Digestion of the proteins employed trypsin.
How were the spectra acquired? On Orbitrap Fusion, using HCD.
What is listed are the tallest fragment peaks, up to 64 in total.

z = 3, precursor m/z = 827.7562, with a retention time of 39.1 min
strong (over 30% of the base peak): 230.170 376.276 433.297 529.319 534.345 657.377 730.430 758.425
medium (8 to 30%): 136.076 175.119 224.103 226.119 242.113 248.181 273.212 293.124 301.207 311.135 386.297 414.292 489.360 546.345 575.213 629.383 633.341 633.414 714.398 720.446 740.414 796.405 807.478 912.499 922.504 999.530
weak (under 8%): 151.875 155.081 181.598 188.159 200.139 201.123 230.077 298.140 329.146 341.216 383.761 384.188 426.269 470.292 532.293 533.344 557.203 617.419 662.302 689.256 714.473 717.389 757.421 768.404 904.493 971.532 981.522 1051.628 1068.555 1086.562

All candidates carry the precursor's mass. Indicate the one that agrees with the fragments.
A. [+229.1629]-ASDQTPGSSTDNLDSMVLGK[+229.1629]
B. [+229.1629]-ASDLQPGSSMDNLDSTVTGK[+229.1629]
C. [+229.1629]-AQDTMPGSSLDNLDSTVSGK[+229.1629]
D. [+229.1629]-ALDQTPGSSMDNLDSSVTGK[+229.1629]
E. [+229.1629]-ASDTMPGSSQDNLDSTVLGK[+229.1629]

D.

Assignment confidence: 0.99
Assignments: {"internal-PG": 155.081, "internal-VT": 201.123, "internal-PGS-18": 224.103, "internal-DN": 230.077, "tag ion": 230.170, "internal-PGS": 242.113, "a1": 273.212, "b1": 301.207, "internal-PGSS": 329.146, "y1": 376.276, "internal-QTPG": 384.188, "a2": 386.297, "b2": 414.292, "y2": 433.297, "b3": 529.319, "y3": 534.345, "internal-PGSSMD": 575.213, "a4": 629.383, "y4": 633.414, "b4": 657.377, "y5": 720.446, "a5": 730.430, "b5-18": 740.414, "b5": 758.425, "y6": 807.478, "y7-18": 904.493, "b7": 912.499, "y7": 922.504, "a8": 971.532, "b8-18": 981.522, "b8": 999.530, "b9-18": 1068.555, "b9": 1086.562}